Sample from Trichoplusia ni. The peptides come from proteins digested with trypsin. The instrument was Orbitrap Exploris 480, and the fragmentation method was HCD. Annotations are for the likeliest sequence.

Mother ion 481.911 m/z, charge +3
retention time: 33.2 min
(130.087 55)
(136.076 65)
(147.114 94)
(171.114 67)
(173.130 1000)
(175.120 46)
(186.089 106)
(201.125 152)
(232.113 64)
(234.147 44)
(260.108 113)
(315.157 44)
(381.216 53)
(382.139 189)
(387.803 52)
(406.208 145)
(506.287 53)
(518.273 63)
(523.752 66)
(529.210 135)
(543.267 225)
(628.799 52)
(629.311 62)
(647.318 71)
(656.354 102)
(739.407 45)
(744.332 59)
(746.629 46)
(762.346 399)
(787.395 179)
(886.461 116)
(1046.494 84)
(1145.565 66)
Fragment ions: 171.114 b2, 175.120 y1, 381.216 b4-NH3, 406.208 y4, 523.752 y9^2, 543.267 y5, 628.799 y11-NH3^2, 656.354 y6, 787.395 y7, 886.461 y8, 1046.494 y9, 1145.565 y10
Peptide: LGQVC[Carbamidomethyl]VMIHSGSR
Estimated probability: 0.99
Runners-up: none found
Mods: carbamidomethylation on C5
Calculated monoisotopic mass: 1442.7122 Da
Matched intensity: 29%
Cleavages seen: 9 of 12
Source protein: RNA-splicing ligase RtcB homolog (LOC113508025, A0A7E5X325)
Organism: Trichoplusia ni
Precursor neutral mass: 1442.711 Da
Order taken from the database: L1-G2, S10-S12